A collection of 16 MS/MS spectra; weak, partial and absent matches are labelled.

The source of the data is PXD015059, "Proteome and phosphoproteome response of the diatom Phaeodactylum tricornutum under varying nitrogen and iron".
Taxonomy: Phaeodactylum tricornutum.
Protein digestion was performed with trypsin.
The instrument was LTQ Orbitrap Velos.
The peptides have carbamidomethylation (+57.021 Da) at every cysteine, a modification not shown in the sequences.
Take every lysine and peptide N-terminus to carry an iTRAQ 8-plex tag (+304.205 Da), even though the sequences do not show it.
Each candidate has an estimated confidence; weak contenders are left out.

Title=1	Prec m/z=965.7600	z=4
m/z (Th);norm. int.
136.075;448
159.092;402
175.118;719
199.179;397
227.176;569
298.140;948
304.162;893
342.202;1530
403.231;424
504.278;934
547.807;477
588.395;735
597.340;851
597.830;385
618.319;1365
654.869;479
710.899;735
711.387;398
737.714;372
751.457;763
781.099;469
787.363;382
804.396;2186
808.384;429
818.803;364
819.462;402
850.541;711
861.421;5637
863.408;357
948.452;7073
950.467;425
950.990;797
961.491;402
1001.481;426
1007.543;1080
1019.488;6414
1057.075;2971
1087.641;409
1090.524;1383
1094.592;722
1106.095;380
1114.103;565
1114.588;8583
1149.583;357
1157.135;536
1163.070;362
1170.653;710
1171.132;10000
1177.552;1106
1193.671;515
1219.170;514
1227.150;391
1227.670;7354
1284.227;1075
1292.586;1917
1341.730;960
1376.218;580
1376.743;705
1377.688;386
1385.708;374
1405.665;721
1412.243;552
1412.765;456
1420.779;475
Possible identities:
1. GLLYVDEVNLLDDHLVDILLDSAASGWNTVER picked at isotope +1 0.99
Mods: only the fixed ones
Monoisotopic mass: 3857.9994 Da
Matched intensity: 85%
From protein: Mg-protoporphyrin IX chelatase (chlI, A0A6B9XTZ5)
Fragment annotation:
- 136.075: imm. Y
- 159.092: imm. W
- 175.118: y1+
- 199.179: internal LL-CO
- 227.176: internal LL
- 304.162: y2+
- 342.202: internal LLD
- 403.231: y3+
- 504.278: y4+
- 588.395: b3+
- 618.319: y5+
- 737.714: y20+++
- 751.457: b4+
- 787.363: y6-NH3+
- 804.396: y6+
- 850.541: b5+
- 861.421: y7+
- 948.452: y8+
- 950.990: b14++
- 1001.481: y9-H2O+
- 1007.543: b15++
- 1019.488: y9+
- 1057.075: b16++
- 1090.524: y10+
- 1094.592: b7+
- 1114.588: b17++
- 1171.132: b18++
- 1177.552: y11+
- 1193.671: b8+
- 1219.170: b19-NH3++
- 1227.670: b19++
- 1284.227: b20++
- 1292.586: y12+
- 1341.730: b21++
- 1376.743: b22-NH3++
- 1405.665: y13+
- 1412.243: b23-NH3++
- 1420.779: b10+

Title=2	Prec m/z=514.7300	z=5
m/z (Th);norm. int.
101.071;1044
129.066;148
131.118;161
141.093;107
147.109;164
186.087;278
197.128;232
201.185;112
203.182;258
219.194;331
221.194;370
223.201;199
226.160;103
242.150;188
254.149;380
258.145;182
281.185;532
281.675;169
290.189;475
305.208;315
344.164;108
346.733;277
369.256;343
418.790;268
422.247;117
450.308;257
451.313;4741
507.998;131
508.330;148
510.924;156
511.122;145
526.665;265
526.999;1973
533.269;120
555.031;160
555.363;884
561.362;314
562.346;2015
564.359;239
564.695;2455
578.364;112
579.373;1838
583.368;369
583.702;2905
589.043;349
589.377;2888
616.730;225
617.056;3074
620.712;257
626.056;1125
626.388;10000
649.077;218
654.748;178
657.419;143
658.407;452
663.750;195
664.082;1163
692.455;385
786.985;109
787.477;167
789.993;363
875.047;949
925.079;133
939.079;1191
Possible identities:
1. KVYLRPGVGIGQLQK picked at isotope +1 0.99
Mods: only the fixed ones
Monoisotopic mass: 2567.6043 Da
Matched intensity: 70%
From protein: 40S ribosomal protein S19 (PTTT1_LOCUS40327, A0A8J9X714)
Fragment annotation:
- 101.071: imm. Q
- 186.087: internal GQ
- 226.160: y1++
- 242.150: internal QL
- 254.149: internal PGV
- 281.675: y2-NH3++
- 290.189: y2++
- 305.208: cleaved tag
- 346.733: y3++
- 369.256: b1++
- 418.790: b2++
- 451.313: y1+
- 507.998: b8+++
- 508.330: b8+++ isotope
- 510.924: prec-H2O^5
- 511.122: prec-NH3^5
- 526.999: b9+++
- 561.362: y2-H2O+
- 562.346: y2-NH3+
- 564.695: b10+++
- 579.373: y2+
- 583.702: b11+++
- 626.388: b12+++
- 664.082: b13+++
- 692.455: y3+
- 789.993: b9++
- 875.047: b11++
- 939.079: b12++

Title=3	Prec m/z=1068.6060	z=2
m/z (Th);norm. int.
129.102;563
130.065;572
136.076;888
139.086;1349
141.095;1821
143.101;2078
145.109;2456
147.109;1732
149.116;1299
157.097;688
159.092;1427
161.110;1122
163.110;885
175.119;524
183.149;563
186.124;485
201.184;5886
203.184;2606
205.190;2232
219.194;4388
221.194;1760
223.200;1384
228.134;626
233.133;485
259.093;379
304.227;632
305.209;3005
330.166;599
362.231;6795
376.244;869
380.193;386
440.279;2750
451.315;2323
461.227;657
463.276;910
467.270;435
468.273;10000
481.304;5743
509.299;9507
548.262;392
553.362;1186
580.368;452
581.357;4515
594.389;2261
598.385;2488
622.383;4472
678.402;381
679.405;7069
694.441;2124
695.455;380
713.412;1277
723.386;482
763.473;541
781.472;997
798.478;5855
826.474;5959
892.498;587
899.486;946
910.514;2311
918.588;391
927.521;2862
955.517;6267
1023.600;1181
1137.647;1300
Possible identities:
1. YILSELNVWDFK picked at isotope +1 0.99
Mods: only the fixed ones
Monoisotopic mass: 2134.1924 Da
Matched intensity: 29%
From protein: isoleucine--tRNA ligase (PTTT1_LOCUS22731, A0A8J9X4S7)
Fragment annotation:
- 136.076: imm. Y
- 159.092: imm. W
- 305.209: cleaved tag
- 330.166: internal LSE
- 440.279: a1+
- 451.315: y1+
- 468.273: b1+
- 553.362: a2+
- 581.357: b2+
- 598.385: y2+
- 694.441: b3+
- 713.412: y3+
- 781.472: b4+
- 892.498: b5-H2O+
- 899.486: y4+
- 910.514: b5+
- 1023.600: b6+
- 1137.647: b7+

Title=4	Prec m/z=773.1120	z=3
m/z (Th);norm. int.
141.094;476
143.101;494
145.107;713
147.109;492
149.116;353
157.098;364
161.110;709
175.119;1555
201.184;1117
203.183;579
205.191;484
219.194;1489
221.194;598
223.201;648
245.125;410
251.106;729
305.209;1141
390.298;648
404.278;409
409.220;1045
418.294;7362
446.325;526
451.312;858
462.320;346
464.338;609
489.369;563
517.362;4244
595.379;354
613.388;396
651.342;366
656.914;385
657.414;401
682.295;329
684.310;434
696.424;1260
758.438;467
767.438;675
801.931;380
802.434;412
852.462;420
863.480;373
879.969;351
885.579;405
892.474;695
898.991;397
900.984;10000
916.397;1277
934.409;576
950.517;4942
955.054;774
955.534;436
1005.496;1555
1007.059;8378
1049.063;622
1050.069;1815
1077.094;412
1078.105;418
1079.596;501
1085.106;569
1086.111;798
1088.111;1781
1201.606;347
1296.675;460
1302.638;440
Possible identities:
1. LVPTGLITGRPQQ[Deamidated]IEFSR 0.55
2. LVPTGLITGRPQ[Deamidated]QIEFSR 0.45
The site of the modification is ambiguous.
From protein: glutamine--tRNA ligase (PTTT1_LOCUS32853, A0A8J9X464)
Fragment annotation, assuming the first:
- 175.119: y1+
- 245.125: y2-NH3+
- 305.209: cleaved tag
- 390.298: a1+
- 409.220: y3+
- 418.294: b1+
- 489.369: a2+
- 517.362: b2+
- 651.342: y5+
- 656.914: b10++
- 657.414: b10++ isotope
- 696.424: b11-H2O++
- 767.438: prec-NH3+++
- 801.931: y14++
- 802.434: y14++ isotope
- 852.462: y15++
- 885.579: b6+
- 892.474: y16-NH3++
- 900.984: y16++
- 950.517: y17++
- 955.054: b15++
- 1005.496: y8+
- 1201.606: y10-NH3+
- 1302.638: y11-NH3+

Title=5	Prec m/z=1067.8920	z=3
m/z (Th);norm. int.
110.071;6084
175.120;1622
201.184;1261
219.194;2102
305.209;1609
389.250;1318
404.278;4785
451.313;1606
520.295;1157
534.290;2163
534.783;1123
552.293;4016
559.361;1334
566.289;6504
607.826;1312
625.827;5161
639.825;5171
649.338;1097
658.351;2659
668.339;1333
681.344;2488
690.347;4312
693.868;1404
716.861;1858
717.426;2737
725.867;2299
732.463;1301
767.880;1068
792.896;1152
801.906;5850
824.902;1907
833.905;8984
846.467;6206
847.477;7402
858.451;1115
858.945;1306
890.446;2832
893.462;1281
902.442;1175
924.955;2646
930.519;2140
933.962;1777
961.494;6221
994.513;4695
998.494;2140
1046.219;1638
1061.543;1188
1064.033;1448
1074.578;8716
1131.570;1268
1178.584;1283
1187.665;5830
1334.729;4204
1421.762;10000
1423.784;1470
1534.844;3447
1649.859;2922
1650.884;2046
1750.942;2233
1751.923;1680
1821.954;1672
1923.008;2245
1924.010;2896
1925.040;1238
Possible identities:
1. VGGTLDM[Oxidation]HFTATDISFLLDESAGILTR picked at isotope +1 0.99
Mods: oxidation on M7
Monoisotopic mass: 3199.6378 Da
Matched intensity: 74%
From protein: Nuclear pore protein (PHATRDRAFT_47393, B7G383)
Fragment annotation:
- 110.071: imm. H
- 175.120: y1+
- 389.250: y3+
- 404.278: b1+
- 559.361: y5+
- 566.289: b8++
- 639.825: b9++
- 681.344: b10-H2O++
- 690.347: b10++
- 716.861: b11-H2O++
- 717.426: y7+
- 725.867: b11++
- 732.463: b5+
- 824.902: b13-H2O++
- 833.905: b13++
- 846.467: y8+
- 847.477: b6+
- 890.446: b14++
- 924.955: b15-H2O++
- 930.519: b7-CH4SO+
- 933.962: b15++
- 961.494: y9+
- 994.513: b7+
- 998.494: b16-H2O++
- 1046.219: prec-CH4SO+++
- 1061.543: prec-H2O+++
- 1064.033: b17++
- 1074.578: y10+
- 1131.570: b8+
- 1187.665: y11+
- 1334.729: y12+
- 1421.762: y13+
- 1534.844: y14+
- 1649.859: y15+
- 1750.942: y16+
- 1821.954: y17+
- 1923.008: y18+
- 1924.010: y18+ isotope

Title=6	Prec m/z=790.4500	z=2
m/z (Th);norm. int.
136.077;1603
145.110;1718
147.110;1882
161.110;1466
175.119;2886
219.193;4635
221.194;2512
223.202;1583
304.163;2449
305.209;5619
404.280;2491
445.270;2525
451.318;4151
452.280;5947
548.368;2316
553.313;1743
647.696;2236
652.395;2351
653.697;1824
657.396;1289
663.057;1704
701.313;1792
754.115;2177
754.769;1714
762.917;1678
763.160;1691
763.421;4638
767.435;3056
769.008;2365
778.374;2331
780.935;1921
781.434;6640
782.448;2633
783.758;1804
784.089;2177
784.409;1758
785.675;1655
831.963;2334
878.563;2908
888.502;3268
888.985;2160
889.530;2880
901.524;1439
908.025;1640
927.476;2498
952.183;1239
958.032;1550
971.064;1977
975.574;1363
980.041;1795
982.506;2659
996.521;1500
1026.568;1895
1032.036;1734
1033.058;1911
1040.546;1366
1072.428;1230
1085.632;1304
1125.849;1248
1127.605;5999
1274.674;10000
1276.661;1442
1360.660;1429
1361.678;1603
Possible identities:
1. FTVLLNGPEER picked at isotope +1 0.99
Mods: only the fixed ones
Monoisotopic mass: 1577.8720 Da
Matched intensity: 25%
From protein: Calmodulin (PHATRDRAFT_30394, B7GAU1)
Fragment annotation:
- 175.119: y1+
- 304.163: y2+
- 452.280: b1+
- 652.395: b3+
- 701.313: y6+
- 780.935: prec-H2O++
- 781.434: prec-NH3++
- 878.563: b5+
- 927.476: y8+
- 975.574: b6-NH3+
- 1026.568: y9+
- 1127.605: y10+

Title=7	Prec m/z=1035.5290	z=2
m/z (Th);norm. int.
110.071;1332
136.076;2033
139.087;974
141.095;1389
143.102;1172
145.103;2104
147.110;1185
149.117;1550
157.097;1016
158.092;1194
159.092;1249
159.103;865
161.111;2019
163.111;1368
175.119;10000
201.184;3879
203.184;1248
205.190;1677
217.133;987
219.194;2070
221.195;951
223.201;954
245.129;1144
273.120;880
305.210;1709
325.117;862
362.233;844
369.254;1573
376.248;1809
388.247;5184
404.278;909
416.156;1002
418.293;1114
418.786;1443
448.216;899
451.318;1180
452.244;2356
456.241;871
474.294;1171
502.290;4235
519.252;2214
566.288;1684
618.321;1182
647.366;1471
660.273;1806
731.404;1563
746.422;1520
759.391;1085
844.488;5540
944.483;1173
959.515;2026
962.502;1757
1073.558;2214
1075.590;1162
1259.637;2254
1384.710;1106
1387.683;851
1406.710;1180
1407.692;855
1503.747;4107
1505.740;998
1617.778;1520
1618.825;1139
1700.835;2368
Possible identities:
1. M[Oxidation]NPFWNDILVAGTDR picked at isotope +1 0.99
Mods: oxidation on M1
Monoisotopic mass: 2068.0355 Da
Matched intensity: 44%
From protein: Proteasome subunit beta (PTTT1_LOCUS20904, A0A8J9S5M1)
Fragment annotation:
- 158.092: y1-NH3+
- 159.092: imm. W
- 175.119: y1+
- 273.120: y2-NH3+
- 305.210: cleaved tag
- 416.156: internal WND
- 448.216: y4+
- 452.244: b1+
- 502.290: b2-CH4SO+
- 519.252: y5+
- 566.288: b2+
- 618.321: y6+
- 660.273: internal PFWND
- 731.404: y7+
- 844.488: y8+
- 959.515: y9+
- 1073.558: y10+
- 1259.637: y11+
- 1406.710: y12+
- 1503.747: y13+

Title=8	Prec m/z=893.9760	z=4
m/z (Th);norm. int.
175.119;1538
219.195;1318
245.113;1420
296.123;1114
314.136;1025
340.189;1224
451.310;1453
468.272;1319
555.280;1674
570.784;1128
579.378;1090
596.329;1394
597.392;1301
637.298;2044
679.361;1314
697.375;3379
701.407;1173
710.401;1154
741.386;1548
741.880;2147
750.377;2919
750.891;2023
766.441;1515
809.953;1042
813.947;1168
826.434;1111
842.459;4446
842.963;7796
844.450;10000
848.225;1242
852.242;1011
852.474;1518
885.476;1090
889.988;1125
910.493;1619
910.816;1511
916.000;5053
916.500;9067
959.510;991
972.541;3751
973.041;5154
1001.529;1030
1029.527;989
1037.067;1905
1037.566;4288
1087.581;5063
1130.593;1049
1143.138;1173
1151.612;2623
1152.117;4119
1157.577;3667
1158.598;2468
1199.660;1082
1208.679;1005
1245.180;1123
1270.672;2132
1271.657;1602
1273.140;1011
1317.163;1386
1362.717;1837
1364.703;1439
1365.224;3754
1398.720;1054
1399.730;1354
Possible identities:
1. YQTFPSELQTELFGTARPLPAAVIAEFDR picked at isotope +1 0.98
Mods: only the fixed ones
Monoisotopic mass: 3570.8665 Da
Matched intensity: 66%
From protein: UDENN domain-containing protein (PHATR_44023, B5Y541)
Fragment annotation:
- 175.119: y1+
- 296.123: internal PSE-H2O
- 314.136: internal PSE
- 468.272: b1+
- 555.280: internal PSELQ
- 596.329: b2+
- 637.298: y5+
- 679.361: b3-H2O+
- 697.375: b3+
- 750.377: y6+
- 813.947: y15++
- 826.434: b4-H2O+
- 842.459: y16++
- 842.963: y16++ isotope
- 844.450: b4+
- 916.000: y17++
- 916.500: y17++ isotope
- 972.541: y18++
- 973.041: y18++ isotope
- 1037.067: y19++
- 1037.566: y19++ isotope
- 1087.581: y20++
- 1151.612: y21++
- 1152.117: y21++ isotope
- 1157.577: b7+
- 1199.660: y22-NH3++
- 1270.672: b8+
- 1364.703: y25++
- 1398.720: b9+
- 1399.730: b9+ isotope

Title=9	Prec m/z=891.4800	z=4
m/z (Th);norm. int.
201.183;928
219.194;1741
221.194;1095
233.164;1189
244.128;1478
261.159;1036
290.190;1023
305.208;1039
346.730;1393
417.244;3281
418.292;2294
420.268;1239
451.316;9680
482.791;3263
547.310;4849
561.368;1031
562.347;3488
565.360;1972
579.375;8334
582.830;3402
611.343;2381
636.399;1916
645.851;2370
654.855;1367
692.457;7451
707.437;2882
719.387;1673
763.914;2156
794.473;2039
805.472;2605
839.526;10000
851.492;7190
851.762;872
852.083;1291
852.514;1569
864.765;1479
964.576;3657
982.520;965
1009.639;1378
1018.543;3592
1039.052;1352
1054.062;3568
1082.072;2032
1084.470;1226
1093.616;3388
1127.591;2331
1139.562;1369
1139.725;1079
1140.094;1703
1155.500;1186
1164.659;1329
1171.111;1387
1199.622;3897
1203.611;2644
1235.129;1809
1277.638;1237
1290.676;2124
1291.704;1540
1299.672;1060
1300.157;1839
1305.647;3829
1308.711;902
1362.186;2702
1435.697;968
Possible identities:
1. LFAASGLEAGSFAGELHLSDQM[Oxidation]GLFLQK picked at isotope +1 0.99
Mods: oxidation on M22
Monoisotopic mass: 3560.8799 Da
Matched intensity: 67%
From protein: Squalene synthase (PTTT1_LOCUS10173, A0A8J9SQZ5)
Fragment annotation:
- 233.164: internal LF-CO
- 261.159: internal LF
- 290.190: y2++
- 346.730: y3++
- 418.292: b1+
- 420.268: y4++
- 451.316: y1+
- 561.368: y2-H2O+
- 562.347: y2-NH3+
- 565.360: b2+
- 579.375: y2+
- 636.399: b3+
- 692.457: y3+
- 707.437: b4+
- 794.473: b5+
- 839.526: y4+
- 851.492: b6+
- 964.576: b7+
- 1009.639: y6+
- 1018.543: y15++
- 1054.062: y16++
- 1082.072: b19++
- 1093.616: b8+
- 1127.591: y17++
- 1164.659: b9+
- 1171.111: y18++
- 1199.622: y19++
- 1203.611: b21++
- 1235.129: y20++
- 1290.676: b11-H2O+
- 1299.672: y21++
- 1305.647: b23++
- 1308.711: b11+
- 1362.186: b24++
- 1435.697: b25++

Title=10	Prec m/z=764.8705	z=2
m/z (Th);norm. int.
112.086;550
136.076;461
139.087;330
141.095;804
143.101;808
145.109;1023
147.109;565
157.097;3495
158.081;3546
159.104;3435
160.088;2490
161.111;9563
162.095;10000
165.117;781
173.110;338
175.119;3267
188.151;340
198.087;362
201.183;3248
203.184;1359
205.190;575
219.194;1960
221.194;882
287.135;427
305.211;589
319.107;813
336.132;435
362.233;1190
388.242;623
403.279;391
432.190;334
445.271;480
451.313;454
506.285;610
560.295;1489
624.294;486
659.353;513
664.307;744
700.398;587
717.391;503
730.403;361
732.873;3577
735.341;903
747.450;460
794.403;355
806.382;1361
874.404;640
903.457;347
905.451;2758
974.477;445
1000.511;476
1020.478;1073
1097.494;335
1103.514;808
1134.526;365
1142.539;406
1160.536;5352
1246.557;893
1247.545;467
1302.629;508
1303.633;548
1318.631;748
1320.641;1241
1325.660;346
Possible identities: unknown

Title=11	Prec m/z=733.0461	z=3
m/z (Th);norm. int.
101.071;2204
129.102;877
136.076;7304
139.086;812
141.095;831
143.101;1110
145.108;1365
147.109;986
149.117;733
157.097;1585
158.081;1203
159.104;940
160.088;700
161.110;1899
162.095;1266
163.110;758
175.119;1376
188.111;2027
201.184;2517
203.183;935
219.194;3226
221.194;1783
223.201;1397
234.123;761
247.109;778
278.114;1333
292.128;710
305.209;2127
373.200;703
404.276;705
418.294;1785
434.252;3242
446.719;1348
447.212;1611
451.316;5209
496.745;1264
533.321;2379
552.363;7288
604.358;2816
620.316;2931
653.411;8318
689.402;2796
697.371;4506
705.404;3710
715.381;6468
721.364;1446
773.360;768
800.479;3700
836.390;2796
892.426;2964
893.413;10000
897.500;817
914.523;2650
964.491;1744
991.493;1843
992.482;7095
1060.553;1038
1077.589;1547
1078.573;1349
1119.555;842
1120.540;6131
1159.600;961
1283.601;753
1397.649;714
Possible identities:
1. EGETN[Deamidated]GVQYNFTTK 0.99
Mods: deamidation on N5
Monoisotopic mass: 2196.1160 Da
Matched intensity: 56%
From protein: Guanylate kinase/L-type calcium channel beta subunit domain-containing protein (PTTT1_LOCUS51585, A0A8J9TN94)
Fragment annotation:
- 101.071: imm. Q
- 129.102: internal GV-CO
- 136.076: imm. Y
- 157.097: internal GV
- 278.114: internal YN
- 292.128: internal QY
- 305.209: cleaved tag
- 434.252: b1+
- 451.316: y1+
- 552.363: y2+
- 620.316: b3+
- 653.411: y3+
- 721.364: b4+
- 800.479: y4+
- 836.390: b5+
- 893.413: b6+
- 897.500: y5-NH3+
- 914.523: y5+
- 964.491: a7+
- 992.482: b7+
- 1060.553: y6-NH3+
- 1077.589: y6+
- 1120.540: b8+
- 1283.601: b9+
- 1397.649: b10+

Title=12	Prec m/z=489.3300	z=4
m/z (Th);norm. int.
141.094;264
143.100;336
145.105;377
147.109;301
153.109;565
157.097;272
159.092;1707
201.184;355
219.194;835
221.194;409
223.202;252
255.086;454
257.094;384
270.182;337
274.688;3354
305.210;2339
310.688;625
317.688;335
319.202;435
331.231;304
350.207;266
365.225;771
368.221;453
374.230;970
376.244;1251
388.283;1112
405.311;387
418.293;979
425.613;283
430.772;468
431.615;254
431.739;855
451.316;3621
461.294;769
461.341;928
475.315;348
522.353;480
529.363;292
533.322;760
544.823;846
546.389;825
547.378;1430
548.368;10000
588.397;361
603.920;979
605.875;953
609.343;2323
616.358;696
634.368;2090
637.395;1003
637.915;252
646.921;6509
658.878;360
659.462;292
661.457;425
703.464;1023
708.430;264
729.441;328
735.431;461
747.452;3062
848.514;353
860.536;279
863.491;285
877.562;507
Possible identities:
1. LDTLLKLPK picked at isotope +1 0.99
Mods: only the fixed ones
Monoisotopic mass: 1952.2802 Da
Matched intensity: 60%
From protein: Vacuolar protein sorting-associated protein 51 homolog (PHATRDRAFT_45698, B7FYK2)
Fragment annotation:
- 274.688: y2++
- 305.210: cleaved tag
- 331.231: y3++
- 418.293: b1+
- 451.316: y1+
- 533.322: b2+
- 546.389: internal LK
- 547.378: y4++
- 548.368: y2+
- 603.920: y5++
- 616.358: b3-H2O+
- 634.368: b3+
- 637.915: b6-H2O++
- 646.921: b6++
- 661.457: y3+
- 703.464: b7++
- 729.441: b4-H2O+
- 747.452: b4+
- 860.536: b5+

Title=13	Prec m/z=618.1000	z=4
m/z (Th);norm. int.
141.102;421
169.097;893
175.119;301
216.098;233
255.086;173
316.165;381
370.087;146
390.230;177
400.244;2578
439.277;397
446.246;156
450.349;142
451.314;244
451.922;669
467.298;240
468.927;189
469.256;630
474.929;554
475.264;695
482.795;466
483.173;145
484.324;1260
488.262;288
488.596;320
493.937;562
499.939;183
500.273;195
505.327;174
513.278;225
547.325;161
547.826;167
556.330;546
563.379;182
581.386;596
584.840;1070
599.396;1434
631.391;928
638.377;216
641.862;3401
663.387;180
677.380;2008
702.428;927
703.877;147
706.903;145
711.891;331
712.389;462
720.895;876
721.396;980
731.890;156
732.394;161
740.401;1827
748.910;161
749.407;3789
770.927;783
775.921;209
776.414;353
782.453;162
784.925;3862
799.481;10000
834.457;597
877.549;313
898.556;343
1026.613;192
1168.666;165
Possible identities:
1. RGIFVSFGNASGAVPAFPVLR picked at isotope +3 0.99
Mods: only the fixed ones
Monoisotopic mass: 2465.3850 Da
Matched intensity: 80%
From protein: Enoyl reductase (ER) domain-containing protein (PHATRDRAFT_18893, B7FTU0)
Fragment annotation:
- 141.102: internal PA-CO
- 169.097: internal PA
- 175.119: y1+
- 216.098: internal ASG
- 316.165: internal PAF
- 400.244: y7++
- 439.277: b5++
- 467.298: y4-NH3+
- 482.795: b6++
- 484.324: y4+
- 547.325: b7-H2O++
- 547.826: b7-H2O++ isotope
- 556.330: b7++
- 584.840: b8++
- 631.391: y5+
- 641.862: b9++
- 677.380: b10++
- 702.428: y6+
- 711.891: b11-H2O++
- 712.389: b11-NH3++
- 720.895: b11++
- 721.396: b11++ isotope
- 740.401: b12-H2O++
- 749.407: b12++
- 775.921: b13-H2O++
- 776.414: b13-NH3++
- 782.453: y7-NH3+
- 784.925: b13++
- 799.481: y7+
- 834.457: b14++
- 877.549: b5+
- 898.556: y8+
- 1026.613: y10+
- 1168.666: b8+

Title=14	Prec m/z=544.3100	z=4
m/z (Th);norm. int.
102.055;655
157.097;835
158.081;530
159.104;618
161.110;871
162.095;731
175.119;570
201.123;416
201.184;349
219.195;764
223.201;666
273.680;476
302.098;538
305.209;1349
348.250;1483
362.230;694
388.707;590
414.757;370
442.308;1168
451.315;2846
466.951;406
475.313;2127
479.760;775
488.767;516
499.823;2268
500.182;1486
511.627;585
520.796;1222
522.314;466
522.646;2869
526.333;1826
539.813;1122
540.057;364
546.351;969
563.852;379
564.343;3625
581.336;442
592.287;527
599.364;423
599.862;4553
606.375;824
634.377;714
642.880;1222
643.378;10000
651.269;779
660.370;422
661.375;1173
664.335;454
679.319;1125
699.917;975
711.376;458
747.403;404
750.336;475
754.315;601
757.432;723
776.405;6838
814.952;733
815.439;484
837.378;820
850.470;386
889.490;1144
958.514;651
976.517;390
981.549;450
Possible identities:
1. GLADN[Deamidated]LSAEDKK 0.99
Mods: deamidation on N5
Monoisotopic mass: 2173.2358 Da
Matched intensity: 62%
From protein: BiP (Q41074)
Fragment annotation:
- 102.055: imm. E
- 201.123: internal LS
- 302.098: internal ADN[Deamidated]
- 305.209: cleaved tag
- 362.230: b1+
- 442.308: y2++
- 451.315: y1+
- 466.951: y7+++
- 475.313: b2+
- 499.823: y3++
- 539.813: prec-H2O++++
- 540.057: prec-NH3++++
- 546.351: b3+
- 564.343: y4++
- 599.862: y5++
- 634.377: y6-H2O++
- 643.378: y6++
- 661.375: b4+
- 699.917: y7++
- 757.432: y8++
- 776.405: b5+
- 814.952: y9++
- 850.470: y10++
- 889.490: b6+
- 958.514: b7-H2O+
- 976.517: b7+

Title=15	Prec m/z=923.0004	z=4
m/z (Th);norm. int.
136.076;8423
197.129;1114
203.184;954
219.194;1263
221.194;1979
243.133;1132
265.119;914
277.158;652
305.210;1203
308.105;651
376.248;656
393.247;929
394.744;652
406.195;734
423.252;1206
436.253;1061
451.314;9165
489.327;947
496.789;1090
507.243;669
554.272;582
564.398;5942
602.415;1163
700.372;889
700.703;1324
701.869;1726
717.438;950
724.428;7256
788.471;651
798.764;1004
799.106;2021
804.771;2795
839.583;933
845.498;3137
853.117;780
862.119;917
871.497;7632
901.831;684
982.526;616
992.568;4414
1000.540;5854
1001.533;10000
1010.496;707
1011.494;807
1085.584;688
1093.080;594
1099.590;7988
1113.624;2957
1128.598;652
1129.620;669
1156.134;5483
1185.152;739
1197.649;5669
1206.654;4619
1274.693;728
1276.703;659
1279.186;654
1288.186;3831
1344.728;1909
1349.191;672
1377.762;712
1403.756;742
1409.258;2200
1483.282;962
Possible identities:
1. AIIDAGFPDVNEARLDPVITYLEFCLK picked at isotope +1 0.99
Mods: only the fixed ones
Monoisotopic mass: 3686.9843 Da
Matched intensity: 78%
From protein: magnesium chelatase (CHLH, B5Y3F4)
Fragment annotation:
- 136.076: imm. Y
- 197.129: internal PV
- 243.133: internal LE
- 265.119: internal TY
- 305.210: cleaved tag
- 308.105: internal FC
- 376.248: b1+
- 406.195: internal YLE
- 436.253: y4++
- 451.314: y1+
- 489.327: b2+
- 507.243: internal TYLE
- 564.398: y2+
- 602.415: b3+
- 717.438: b4+
- 724.428: y3+
- 788.471: b5+
- 845.498: b6+
- 871.497: y4+
- 982.526: y5-H2O+
- 992.568: b7+
- 1000.540: y5+
- 1001.533: b16++
- 1099.590: b18++
- 1113.624: y6+
- 1156.134: b19++
- 1197.649: b20-H2O++
- 1206.654: b20++
- 1276.703: y7+
- 1279.186: b21-H2O++
- 1288.186: b21++
- 1344.728: b22++
- 1409.258: b23++

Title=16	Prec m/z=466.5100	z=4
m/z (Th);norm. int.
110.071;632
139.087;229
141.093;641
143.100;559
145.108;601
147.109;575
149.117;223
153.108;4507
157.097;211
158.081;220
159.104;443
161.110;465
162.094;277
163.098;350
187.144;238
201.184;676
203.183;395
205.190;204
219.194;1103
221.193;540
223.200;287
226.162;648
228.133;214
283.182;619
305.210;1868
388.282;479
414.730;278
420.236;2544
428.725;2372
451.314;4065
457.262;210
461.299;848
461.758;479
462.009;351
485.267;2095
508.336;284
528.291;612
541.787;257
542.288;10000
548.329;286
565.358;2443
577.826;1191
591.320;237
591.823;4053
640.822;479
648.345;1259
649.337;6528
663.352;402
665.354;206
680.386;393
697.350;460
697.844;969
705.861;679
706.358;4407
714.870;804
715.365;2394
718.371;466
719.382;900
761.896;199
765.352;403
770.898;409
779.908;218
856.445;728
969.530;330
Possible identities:
1. DIDAHLNVDNK picked at isotope +1 0.99
Mods: only the fixed ones
Monoisotopic mass: 1861.0155 Da
Matched intensity: 69%
From protein: Protein HID1 (PTTT1_LOCUS30260, A0A8J9SBW7)
Fragment annotation:
- 110.071: imm. H
- 226.162: y1++
- 228.133: internal LN
- 283.182: y2++
- 305.210: cleaved tag
- 420.236: b1+
- 428.725: b5++
- 451.314: y1+
- 461.758: prec-H2O++++
- 462.009: prec-NH3++++
- 485.267: b6++
- 542.288: b7++
- 548.329: y2-NH3+
- 565.358: y2+
- 591.823: b8++
- 640.822: b9-NH3++
- 648.345: b3+
- 649.337: b9++
- 663.352: y3-NH3+
- 665.354: y9++
- 680.386: y3+
- 697.350: b10-H2O++
- 697.844: b10-NH3++
- 706.358: b10++
- 719.382: b4+
- 856.445: b5+
- 969.530: b6+